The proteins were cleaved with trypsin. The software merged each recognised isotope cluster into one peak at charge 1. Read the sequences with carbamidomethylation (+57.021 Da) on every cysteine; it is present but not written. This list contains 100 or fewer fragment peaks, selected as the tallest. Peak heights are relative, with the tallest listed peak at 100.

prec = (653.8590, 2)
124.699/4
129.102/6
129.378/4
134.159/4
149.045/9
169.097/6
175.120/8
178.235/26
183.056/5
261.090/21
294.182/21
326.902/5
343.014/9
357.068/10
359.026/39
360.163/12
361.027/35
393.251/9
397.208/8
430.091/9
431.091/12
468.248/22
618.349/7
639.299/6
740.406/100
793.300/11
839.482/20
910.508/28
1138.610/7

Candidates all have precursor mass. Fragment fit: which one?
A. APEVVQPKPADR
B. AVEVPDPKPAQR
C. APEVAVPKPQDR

The answer is C.

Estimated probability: 99%
Ions assigned:
* 169.097 = b2+
* 175.120 = y1+
* 397.208 = b4+
* 468.248 = b5+
* 618.349 = y11++
* 740.406 = y6+
* 839.482 = y7+
* 910.508 = y8+
* 1138.610 = y10+